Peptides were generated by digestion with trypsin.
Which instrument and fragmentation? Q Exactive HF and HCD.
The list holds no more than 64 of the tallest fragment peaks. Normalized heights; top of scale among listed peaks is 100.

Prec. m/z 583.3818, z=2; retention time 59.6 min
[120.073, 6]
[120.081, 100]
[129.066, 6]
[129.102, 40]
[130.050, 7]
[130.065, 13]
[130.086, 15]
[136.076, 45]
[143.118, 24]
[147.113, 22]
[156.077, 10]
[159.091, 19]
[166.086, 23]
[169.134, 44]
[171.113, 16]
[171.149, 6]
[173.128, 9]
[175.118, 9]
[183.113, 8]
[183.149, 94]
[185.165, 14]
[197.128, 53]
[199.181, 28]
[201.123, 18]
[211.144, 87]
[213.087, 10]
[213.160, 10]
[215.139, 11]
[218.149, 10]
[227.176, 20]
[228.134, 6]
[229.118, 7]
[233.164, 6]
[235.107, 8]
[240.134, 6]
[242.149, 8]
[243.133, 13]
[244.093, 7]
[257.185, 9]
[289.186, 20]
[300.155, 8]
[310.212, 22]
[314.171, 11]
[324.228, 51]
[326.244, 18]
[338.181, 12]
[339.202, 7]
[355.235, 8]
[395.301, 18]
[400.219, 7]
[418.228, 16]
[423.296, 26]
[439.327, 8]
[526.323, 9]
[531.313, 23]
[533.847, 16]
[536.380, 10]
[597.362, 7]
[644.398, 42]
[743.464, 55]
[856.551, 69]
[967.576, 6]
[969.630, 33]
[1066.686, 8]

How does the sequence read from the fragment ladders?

Precursor at m/z 583.3818 and 2+, hence neutral mass 1164.749 Da.

The y-ion series, read from the C-terminus, with a start of 19.018 (water plus a proton):
y1 147.113: +128.095 = K
y2 218.149: +71.036 = A
y3 289.186: +71.037 = A
y4 418.228: +129.042 = E
y5 531.313: +113.085 = L/I
y6 644.398: +113.085 = L/I
y7 743.464: +99.066 = V
y8 856.551: +113.087 = L/I
y9 969.630: +113.079 = L/I
y10 1066.686: +97.056 = P
Final y -> MH+: 99.07 = V

b series read N-terminus first; origin at a proton (1.007):
b2 197.128: +196.121 = possibly P + V
b3 310.212: +113.084 = L/I
b4 423.296: +113.084 = L/I

Peptide matched to the spectrum: VPLLVLIEAAK, computed mass 1164.748 Da. The masses do not tell L from I, so that choice is not read from the ladders.

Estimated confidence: confident
Identified fragments:
* 147.113 = y1
* 218.149 = y2
* 289.186 = y3
* 418.228 = y4
* 531.313 = y5
* 644.398 = y6
* 743.464 = y7
* 856.551 = y8
* 969.630 = y9
* 1066.686 = y10
* 533.847 = y10^2
* 197.128 = b2
* 310.212 = b3
* 423.296 = b4
* 129.102 = y1-H2O
* 130.086 = y1-NH3
* 201.123 = y2-NH3
* 400.219 = y4-H2O
* 169.134 = a2
* 395.301 = a4
* 314.171 = internal-IEA
* 324.228 = internal-PLL
* 326.244 = internal-LLV
* 439.327 = internal-LLVL
* 536.380 = internal-PLLVL